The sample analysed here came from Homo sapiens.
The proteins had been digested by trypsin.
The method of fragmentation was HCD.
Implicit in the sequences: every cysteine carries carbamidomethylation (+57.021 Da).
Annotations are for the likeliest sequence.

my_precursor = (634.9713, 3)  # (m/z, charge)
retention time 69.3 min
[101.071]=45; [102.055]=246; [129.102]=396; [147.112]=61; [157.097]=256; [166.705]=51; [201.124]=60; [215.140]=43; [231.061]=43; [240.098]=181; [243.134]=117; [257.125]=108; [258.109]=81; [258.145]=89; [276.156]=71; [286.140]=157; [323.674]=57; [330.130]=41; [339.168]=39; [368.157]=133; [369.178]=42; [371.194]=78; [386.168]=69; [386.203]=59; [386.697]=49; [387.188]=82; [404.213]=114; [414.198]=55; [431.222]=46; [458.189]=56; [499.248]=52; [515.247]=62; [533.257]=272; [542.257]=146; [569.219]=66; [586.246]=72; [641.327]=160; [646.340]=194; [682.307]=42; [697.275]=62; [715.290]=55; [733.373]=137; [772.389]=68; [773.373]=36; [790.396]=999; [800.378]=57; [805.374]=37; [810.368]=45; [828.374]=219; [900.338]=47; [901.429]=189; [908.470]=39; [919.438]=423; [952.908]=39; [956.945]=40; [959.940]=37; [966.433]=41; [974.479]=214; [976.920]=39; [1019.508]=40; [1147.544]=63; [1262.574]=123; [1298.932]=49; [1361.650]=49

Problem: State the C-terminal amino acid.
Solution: K, that is, lysine.

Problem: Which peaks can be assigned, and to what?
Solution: 147.11 = y1, 276.16 = y2, 404.21 = y3, 533.26 = y4, 646.34 = y5, 323.67 = y5 2+, 733.37 = y6, 790.40 = y7, 919.44 = y8, 1147.54 = y10, 1262.57 = y11, 1361.65 = y12, 157.10 = b1, 286.14 = b2, 414.20 = b3, 542.26 = b4, 641.33 = b5, 387.19 = y3-NH3, 515.25 = y4-H2O, 772.39 = y7-H2O, 773.37 = y7-NH3, 386.70 = y7-H2O 2+, 901.43 = y8-H2O, 800.38 = y14-H2O 2+, 129.10 = a1, 258.15 = a2, 386.20 = a3, 201.12 = int SL, 215.14 = int LE-CO, 231.06 = int DD, 240.10 = int EQ-H2O, 243.13 = int LE, 257.13 = int QQ, 258.11 = int EQ, 330.13 = int VDD, 368.16 = int EQQ-H2O, 371.19 = int LEQ, 386.17 = int EQQ, 458.19 = int QVDD, 101.07 = imm(Q), 102.06 = imm(E)

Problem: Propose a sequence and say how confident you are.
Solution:
1. [Carbamyl]-LEQQVDDLEGSLEQEK: firm, 99%

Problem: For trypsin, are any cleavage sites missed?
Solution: Missed sites: 0.